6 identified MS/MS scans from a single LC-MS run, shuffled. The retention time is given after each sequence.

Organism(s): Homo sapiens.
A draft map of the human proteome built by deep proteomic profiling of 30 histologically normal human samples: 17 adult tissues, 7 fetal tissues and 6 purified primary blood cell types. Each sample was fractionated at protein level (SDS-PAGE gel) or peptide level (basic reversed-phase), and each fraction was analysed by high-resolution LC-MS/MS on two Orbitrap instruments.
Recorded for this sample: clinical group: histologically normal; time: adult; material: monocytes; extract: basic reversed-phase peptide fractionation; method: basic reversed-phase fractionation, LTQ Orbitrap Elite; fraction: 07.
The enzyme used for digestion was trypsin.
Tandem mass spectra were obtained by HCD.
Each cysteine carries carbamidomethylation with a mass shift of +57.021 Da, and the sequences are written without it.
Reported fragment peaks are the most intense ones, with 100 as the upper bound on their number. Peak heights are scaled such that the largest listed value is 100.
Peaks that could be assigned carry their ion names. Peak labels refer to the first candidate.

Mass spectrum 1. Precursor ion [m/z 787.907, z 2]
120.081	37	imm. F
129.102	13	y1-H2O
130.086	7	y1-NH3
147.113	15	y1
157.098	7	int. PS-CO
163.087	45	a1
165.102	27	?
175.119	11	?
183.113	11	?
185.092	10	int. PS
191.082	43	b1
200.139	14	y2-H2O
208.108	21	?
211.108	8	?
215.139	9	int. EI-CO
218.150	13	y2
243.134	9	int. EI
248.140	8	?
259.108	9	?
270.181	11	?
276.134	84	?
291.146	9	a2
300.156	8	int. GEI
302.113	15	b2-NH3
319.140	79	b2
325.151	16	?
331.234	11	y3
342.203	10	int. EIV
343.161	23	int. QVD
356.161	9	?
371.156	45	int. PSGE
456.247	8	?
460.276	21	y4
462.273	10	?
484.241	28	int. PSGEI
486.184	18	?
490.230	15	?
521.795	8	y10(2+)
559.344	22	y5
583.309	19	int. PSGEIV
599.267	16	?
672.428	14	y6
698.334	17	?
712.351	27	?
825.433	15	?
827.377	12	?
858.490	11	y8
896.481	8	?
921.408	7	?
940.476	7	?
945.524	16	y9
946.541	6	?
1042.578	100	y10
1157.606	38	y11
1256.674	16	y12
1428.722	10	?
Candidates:
  (+43.01)-FQVDPSGEIVELAK: 99%
RT (min): 64.8

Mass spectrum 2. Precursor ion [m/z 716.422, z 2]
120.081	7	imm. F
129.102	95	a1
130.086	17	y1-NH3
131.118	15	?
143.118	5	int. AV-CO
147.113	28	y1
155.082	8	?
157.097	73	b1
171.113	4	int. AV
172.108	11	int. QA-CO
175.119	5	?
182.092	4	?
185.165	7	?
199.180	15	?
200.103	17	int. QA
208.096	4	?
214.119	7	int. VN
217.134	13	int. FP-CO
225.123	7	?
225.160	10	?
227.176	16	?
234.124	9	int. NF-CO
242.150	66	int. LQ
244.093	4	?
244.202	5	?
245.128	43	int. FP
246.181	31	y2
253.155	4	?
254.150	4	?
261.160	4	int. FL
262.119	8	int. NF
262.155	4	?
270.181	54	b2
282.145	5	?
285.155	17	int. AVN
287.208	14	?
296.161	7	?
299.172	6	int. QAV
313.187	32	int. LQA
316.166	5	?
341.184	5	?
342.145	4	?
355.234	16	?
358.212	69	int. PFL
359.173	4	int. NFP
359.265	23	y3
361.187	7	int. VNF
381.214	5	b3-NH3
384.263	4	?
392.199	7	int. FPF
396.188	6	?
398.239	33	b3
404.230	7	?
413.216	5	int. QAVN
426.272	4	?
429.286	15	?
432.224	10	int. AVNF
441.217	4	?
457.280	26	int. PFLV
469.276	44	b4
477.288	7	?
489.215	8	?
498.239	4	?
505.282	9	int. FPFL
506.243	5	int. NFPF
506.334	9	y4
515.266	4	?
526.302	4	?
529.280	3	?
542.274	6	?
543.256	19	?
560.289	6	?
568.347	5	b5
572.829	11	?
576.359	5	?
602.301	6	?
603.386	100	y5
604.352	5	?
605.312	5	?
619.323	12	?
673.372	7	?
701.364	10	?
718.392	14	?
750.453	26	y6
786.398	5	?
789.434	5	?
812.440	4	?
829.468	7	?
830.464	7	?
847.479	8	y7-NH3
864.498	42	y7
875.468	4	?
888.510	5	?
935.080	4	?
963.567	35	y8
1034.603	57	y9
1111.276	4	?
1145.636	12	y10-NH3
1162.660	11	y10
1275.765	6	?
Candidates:
  (+43.01)-ILQAVNFPFLVK: 99%
RT (min): 85.0

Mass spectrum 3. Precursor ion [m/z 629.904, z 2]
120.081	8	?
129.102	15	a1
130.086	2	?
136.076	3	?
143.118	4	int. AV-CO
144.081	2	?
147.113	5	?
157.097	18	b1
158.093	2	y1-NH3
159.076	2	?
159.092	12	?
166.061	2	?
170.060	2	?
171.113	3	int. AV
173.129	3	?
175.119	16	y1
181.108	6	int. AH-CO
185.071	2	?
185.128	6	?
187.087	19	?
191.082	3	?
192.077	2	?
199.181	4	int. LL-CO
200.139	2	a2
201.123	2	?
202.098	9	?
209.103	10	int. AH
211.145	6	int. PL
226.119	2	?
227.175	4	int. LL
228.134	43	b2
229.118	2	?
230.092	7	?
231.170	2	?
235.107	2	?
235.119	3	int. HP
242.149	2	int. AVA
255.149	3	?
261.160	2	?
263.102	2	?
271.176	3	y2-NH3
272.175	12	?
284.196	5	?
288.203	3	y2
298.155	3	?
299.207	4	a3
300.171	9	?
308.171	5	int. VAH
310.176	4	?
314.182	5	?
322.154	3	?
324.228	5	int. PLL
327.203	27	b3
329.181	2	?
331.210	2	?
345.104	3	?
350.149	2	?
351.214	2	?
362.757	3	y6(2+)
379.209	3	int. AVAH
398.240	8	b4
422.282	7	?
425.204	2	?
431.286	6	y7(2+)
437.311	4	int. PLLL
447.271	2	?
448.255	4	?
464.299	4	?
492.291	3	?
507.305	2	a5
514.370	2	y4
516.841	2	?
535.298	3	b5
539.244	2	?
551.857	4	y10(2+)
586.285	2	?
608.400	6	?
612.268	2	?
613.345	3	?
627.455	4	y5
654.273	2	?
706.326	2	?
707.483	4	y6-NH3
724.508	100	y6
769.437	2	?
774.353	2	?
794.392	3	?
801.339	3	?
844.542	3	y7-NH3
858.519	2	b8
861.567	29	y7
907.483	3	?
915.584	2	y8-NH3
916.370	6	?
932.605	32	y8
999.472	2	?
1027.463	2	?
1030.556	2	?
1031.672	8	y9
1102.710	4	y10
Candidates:
  (+43.01)-LAVAHPLLLLR: 99%
RT (min): 66.9

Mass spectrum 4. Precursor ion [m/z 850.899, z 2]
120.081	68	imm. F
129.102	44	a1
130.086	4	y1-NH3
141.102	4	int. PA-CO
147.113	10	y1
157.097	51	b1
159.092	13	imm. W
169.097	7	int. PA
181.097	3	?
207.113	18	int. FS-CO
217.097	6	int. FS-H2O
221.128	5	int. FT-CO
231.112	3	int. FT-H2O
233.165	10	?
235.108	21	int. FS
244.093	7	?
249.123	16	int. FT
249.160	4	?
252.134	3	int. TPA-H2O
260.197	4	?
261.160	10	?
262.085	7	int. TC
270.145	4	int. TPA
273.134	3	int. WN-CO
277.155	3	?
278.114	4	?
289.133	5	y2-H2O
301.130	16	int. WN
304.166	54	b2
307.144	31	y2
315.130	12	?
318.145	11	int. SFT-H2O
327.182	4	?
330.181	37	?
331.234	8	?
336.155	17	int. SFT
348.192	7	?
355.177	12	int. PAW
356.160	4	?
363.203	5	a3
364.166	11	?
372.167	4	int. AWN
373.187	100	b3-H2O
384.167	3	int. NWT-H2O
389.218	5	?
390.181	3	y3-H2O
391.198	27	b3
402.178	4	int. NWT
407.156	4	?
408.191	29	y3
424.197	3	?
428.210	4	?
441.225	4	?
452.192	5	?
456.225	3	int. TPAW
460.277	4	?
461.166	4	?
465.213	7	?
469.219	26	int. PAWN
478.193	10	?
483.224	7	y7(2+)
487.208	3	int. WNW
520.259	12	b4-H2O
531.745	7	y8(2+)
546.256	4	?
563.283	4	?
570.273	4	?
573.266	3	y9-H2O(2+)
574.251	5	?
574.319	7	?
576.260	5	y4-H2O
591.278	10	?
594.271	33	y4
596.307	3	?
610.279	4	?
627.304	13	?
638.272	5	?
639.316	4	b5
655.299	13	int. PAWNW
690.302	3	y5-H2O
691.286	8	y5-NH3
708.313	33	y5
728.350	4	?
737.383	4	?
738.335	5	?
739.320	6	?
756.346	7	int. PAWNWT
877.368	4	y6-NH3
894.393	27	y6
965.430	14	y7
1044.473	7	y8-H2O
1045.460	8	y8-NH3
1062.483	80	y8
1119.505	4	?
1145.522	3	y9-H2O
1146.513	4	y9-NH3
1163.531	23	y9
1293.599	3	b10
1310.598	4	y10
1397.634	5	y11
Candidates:
  (+43.01)-LFSFTPAWNWTCK: 99%
RT (min): 84.3

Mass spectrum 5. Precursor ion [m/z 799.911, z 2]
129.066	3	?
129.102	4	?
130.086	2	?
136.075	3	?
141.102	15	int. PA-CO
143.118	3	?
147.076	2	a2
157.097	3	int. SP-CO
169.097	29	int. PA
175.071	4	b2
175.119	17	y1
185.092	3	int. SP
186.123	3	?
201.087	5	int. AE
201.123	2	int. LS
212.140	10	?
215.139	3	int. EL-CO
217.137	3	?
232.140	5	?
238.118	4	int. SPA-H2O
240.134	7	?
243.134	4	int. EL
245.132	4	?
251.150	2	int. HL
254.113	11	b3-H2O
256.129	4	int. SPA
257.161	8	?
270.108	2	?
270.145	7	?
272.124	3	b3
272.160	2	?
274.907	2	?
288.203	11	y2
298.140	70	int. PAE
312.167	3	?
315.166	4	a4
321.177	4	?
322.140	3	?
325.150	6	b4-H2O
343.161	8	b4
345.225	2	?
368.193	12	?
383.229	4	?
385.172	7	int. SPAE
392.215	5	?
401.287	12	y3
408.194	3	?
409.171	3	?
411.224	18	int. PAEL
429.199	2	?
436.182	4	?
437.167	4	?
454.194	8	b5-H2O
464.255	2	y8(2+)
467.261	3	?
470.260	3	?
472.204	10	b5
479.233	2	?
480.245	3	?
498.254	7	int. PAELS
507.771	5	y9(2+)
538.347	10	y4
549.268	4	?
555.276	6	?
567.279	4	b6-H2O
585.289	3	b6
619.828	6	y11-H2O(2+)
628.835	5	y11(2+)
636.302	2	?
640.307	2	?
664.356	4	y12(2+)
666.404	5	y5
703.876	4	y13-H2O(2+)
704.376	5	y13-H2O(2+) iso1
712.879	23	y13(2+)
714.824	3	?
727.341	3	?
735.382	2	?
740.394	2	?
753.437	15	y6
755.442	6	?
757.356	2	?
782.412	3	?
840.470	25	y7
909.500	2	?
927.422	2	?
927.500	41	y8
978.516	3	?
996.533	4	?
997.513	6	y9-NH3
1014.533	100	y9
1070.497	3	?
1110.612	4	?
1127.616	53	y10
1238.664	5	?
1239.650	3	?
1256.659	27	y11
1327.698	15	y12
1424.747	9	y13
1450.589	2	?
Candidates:
  SSPAELSSSSQHLLR: 99%
RT (min): 28.6

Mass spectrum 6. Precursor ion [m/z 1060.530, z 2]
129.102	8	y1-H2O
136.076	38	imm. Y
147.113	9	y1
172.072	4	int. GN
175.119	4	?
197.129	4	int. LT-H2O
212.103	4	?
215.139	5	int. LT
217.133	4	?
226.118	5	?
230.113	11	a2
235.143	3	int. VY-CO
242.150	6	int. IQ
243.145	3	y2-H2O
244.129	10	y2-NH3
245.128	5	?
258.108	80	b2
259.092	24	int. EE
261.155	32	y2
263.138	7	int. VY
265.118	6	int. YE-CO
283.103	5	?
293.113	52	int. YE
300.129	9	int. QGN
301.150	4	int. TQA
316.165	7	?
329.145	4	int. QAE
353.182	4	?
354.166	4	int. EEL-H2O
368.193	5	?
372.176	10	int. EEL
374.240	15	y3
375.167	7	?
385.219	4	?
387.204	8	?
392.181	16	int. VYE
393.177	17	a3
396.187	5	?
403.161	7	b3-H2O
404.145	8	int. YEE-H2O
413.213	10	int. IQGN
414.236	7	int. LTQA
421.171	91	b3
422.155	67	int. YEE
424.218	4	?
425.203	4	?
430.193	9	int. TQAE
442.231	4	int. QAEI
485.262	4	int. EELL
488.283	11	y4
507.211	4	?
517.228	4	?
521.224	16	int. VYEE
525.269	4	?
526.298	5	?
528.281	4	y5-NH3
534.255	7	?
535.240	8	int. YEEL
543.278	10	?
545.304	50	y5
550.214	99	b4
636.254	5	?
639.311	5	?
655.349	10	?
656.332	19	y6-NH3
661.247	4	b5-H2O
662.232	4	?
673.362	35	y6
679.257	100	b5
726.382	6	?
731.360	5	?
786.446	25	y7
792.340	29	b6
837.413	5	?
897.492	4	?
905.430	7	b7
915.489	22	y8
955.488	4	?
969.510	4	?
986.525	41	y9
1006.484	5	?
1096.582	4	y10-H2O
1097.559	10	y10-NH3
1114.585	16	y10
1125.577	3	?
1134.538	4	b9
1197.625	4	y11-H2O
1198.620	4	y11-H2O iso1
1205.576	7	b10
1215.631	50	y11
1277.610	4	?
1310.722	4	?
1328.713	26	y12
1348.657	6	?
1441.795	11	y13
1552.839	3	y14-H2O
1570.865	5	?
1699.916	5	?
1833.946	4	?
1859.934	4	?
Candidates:
  (+43.01)-DVYEELLTQAEIQGNINK: 99%
RT (min): 72.0